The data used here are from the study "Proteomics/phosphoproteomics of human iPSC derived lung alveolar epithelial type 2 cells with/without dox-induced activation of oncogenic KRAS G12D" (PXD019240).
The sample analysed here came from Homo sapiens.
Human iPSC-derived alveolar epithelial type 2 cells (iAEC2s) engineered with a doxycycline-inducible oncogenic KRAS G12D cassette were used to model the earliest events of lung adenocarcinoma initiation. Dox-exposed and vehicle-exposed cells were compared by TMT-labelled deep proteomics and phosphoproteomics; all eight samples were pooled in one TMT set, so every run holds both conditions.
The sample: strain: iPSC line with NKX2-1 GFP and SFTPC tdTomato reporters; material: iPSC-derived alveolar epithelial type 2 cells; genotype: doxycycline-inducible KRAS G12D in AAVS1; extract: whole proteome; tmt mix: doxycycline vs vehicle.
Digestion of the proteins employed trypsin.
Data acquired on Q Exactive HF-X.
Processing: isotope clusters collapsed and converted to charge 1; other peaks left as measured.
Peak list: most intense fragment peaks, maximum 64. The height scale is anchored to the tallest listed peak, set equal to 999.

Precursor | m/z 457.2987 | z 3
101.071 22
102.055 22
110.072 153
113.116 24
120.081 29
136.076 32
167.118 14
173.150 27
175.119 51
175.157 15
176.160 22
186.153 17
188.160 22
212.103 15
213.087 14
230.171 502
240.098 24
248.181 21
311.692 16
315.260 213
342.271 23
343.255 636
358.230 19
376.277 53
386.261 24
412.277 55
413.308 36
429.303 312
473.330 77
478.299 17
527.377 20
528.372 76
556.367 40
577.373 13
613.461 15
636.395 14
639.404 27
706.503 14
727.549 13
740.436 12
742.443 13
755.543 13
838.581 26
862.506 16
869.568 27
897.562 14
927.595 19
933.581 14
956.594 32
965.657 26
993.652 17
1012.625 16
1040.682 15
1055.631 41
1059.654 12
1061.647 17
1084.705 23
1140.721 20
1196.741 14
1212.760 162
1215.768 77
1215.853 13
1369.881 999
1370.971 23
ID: [+229.1629]-LAIQLPEK[+229.1629] (prob. 65%); else anything else (prob. 35%)
Measured neutral mass: 1368.874 Da
Annotated peaks: 376.28 y1, 358.23 y4^2+, 956.59 y6, 343.26 b1, 527.38 b3, 315.26 a1, 1369.88 prec, 101.07 imm Q, 102.06 imm E, 230.17 whole tag